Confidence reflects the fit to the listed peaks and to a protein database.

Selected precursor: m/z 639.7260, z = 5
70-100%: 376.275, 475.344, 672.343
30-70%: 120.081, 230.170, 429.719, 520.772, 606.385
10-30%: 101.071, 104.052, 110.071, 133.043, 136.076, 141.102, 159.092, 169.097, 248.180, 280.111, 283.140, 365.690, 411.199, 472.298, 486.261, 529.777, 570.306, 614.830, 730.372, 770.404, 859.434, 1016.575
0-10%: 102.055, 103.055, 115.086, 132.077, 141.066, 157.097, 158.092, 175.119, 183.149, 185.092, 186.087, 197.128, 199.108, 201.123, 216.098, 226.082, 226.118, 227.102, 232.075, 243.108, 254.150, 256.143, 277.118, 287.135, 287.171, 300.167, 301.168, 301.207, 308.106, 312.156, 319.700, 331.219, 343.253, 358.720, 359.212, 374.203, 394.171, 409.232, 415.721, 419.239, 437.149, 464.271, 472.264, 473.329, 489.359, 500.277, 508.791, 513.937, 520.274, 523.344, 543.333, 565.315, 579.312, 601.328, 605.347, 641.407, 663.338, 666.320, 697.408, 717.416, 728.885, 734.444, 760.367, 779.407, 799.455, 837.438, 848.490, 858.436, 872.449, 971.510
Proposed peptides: {"[TMT6plex]-AYHEQLSVADITNAC[Carbamidomethyl]FEPANQMVK[TMT6plex]": "99%"}
Mods: a TMT 6/10/11-plex tag on the N-terminus, carbamidomethylation on C15 and a TMT 6/10/11-plex tag on K24
Formula: C134[13C]8H222N34[15N]2O43S2
Bonds covered: 18 of 23
From protein: Tubulin alpha chain (LOC109197651, A0A669EI33)
Species: Oreochromis niloticus
Peak annotations:
- 101.071: Imm-Q
- 102.055: Imm-E
- 104.052: Imm-M
- 110.071: Imm-H
- 120.081: Imm-F
- 133.043: Imm-C(cam)
- 136.076: Imm-Y
- 141.102: int PA-CO
- 158.092: int NA-CO
- 169.097: int PA
- 186.087: int NA
- 199.108: int EP-CO
- 201.123: int LS
- 216.098: int TN
- 227.102: int EP
- 230.170: cleaved tag
- 232.075: int AC[Carbamidomethyl]
- 243.108: int NQ
- 277.118: int FE
- 280.111: int C[Carbamidomethyl]F-CO
- 283.140: int PAN
- 287.135: int TNA
- 301.168: b3^2
- 301.207: b1
- 308.106: int C[Carbamidomethyl]F
- 359.212: y4-NH3^2
- 365.690: b4^2
- 376.275: y1
- 411.199: int PANQ
- 429.719: b5^2
- 437.149: int C[Carbamidomethyl]FE
- 464.271: b2
- 475.344: y2
- 486.261: b6^2
- 500.277: y7-NH3^2
- 508.791: y7^2
- 520.772: b7-H2O^2
- 529.777: b7^2
- 570.306: b8-H2O^2
- 579.312: b8^2
- 601.328: b3
- 606.385: y3
- 614.830: b9^2
- 663.338: b10-H2O^2
- 672.343: b10^2
- 717.416: y4-NH3
- 728.885: b11^2
- 730.372: b4
- 734.444: y4
- 770.404: b12-H2O^2
- 779.407: b12^2
- 848.490: y5
- 858.436: b5
- 971.510: b6
- 1016.575: y7

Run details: The sample was sourced from Oreochromis niloticus niloticus. Recorded for this sample: fraction: 10. Protease for the digest: trypsin. The mass spectrometer used was Q Exactive, with HCD as the fragmentation method.